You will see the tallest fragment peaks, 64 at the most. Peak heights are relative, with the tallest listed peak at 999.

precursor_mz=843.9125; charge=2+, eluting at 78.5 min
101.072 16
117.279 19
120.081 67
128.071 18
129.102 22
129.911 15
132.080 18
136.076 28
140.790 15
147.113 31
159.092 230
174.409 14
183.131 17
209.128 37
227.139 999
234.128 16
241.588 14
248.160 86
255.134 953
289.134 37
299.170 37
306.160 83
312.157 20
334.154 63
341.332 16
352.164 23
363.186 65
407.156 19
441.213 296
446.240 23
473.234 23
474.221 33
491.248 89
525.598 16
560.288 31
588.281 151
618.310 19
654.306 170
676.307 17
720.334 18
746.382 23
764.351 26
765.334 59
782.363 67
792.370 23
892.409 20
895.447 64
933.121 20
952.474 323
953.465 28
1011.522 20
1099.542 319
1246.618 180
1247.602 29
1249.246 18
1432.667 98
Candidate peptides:
#1 (+26.02)-EVWFFGLQYQDTK (highly likely)
Explained intensity: 89% | Neutral mass: 1685.810 Da | Stretches of unproven order: E1-V2
Labelled peaks:
147.113: y1
248.160: y2
363.186: y3
491.248: y4
654.306: y5
782.363: y6
895.447: y7
952.474: y8
1099.542: y9
1246.618: y10
255.134: b2
441.213: b3
588.281: b4
792.370: b6
129.102: y1-H2O
473.234: y4-H2O
474.221: y4-NH3
764.351: y6-H2O
765.334: y6-NH3
128.071: a1
227.139: a2
560.288: a4
299.170: GLQ internal
306.160: WF-CO internal
334.154: WF internal
352.164: FFG internal
407.156: YQD internal
446.240: FGLQ internal
101.072: imm(Q)
120.081: imm(F)
136.076: imm(Y)
159.092: imm(W)

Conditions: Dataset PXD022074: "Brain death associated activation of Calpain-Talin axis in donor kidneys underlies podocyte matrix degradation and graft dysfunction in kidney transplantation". Sample species: Homo sapiens. Experimental condition: run type: fraction series; material: kidney cortex biopsy, pooled; fraction: gel slice 10. Protease for the digest: trypsin. Data acquired on Q Exactive HF.